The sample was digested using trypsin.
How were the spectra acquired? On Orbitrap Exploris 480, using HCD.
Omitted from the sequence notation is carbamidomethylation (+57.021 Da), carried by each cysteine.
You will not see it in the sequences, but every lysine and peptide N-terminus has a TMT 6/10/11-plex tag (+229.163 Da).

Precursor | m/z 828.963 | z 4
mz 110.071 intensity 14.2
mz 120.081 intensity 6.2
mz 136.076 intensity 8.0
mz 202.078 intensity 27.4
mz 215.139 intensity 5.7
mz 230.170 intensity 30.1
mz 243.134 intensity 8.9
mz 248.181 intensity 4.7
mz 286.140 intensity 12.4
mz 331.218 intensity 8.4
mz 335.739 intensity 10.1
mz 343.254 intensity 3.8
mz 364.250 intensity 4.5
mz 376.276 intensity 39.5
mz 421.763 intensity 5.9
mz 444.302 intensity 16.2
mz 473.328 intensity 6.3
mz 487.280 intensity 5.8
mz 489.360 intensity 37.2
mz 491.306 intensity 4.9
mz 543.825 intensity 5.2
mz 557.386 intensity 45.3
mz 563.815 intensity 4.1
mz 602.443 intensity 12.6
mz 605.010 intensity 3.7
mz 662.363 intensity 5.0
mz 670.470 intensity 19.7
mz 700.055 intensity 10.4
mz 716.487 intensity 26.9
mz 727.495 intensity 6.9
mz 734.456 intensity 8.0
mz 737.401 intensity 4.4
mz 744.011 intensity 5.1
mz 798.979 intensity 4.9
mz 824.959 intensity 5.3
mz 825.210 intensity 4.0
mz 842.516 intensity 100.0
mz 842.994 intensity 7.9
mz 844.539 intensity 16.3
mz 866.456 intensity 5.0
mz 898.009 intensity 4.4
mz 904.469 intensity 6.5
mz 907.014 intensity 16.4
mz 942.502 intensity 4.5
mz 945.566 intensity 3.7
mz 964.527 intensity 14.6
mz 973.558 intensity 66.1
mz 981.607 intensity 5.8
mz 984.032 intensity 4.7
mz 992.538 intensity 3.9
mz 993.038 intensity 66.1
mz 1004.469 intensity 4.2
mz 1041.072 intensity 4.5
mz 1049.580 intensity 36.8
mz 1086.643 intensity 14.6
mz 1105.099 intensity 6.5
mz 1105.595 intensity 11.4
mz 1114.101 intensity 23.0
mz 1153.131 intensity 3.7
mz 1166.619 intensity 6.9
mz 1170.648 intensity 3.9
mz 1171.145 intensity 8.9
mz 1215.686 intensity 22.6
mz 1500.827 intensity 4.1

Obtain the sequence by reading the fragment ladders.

Precursor (4+) at m/z 828.963: neutral mass 3311.823 Da.

Reading from the C-terminal end, the y series starts at water plus a proton (19.018):
y1 376.276: +357.258 = K(+229.16)
y2 489.360: +113.084 = L/I
y3 602.443: +113.083 = L/I
y4 716.487: +114.044 = N
y5 844.539: +128.052 = Q
y6 981.607: +137.068 = H
Step from the last y ion to MH+: 2331.22 = a gap (residues unknown)

b series (read from the N-terminus; start 1.007, a proton):
b1 331.218: +330.211 = T with the terminal +229.16
b2 444.302: +113.084 = L/I
b3 557.386: +113.084 = L/I
b4 670.470: +113.084 = L/I
b5 727.495: +57.025 = G
b6 842.516: +115.021 = D
b7 973.558: +131.042 = M
b8 1086.643: +113.085 = L/I
b9 1215.686: +129.043 = E
b? 1500.827: +285.141 = maybe E + R, or V + W; order not shown

b 1500.827 plus y 981.607 differs from the neutral mass plus two protons by 831.40 = a gap (residues unknown)

That gives TLLLGDMLE(285.141 Da)(831.40 Da)HQNLLK; these steps do not settle the rest. I and L are not distinguished.

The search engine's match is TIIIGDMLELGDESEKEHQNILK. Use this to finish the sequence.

LGD weighs 285.132, for the gap of 285.141.
ESEK[+229.1629]E weighs 831.418, for the gap of 831.40.
Peptide mass: 3311.826 Da (calculated).

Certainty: very strong, 99%
Marked peaks:
imm(H): 110.07
internal-LE-CO: 215.14
tag ion: 230.17
internal-LE: 243.13
internal-IGD: 286.14
b1: 331.22
y1: 376.28
b2: 444.30
y2: 489.36
y6 2+: 491.31
b3: 557.39
y3: 602.44
y11 3+: 605.01
y13 3+: 662.36
b4: 670.47
y14 3+: 700.06
y4: 716.49
b5: 727.50
y8 2+: 734.46
y9 2+: 798.98
b6: 842.52
y5: 844.54
b19 3+: 866.46
y11-H2O 2+: 898.01
b20 3+: 904.47
y11 2+: 907.01
a7: 945.57
y12 2+: 964.53
b7: 973.56
y6: 981.61
y13-H2O 2+: 984.03
y13 2+: 993.04
y14-NH3 2+: 1041.07
y14 2+: 1049.58
b8: 1086.64
y15-H2O 2+: 1105.10
y15-NH3 2+: 1105.60
y15 2+: 1114.10
b17 2+: 1166.62
y16 2+: 1170.65
y16 2+ isotope: 1171.15
b9: 1215.69
b12: 1500.83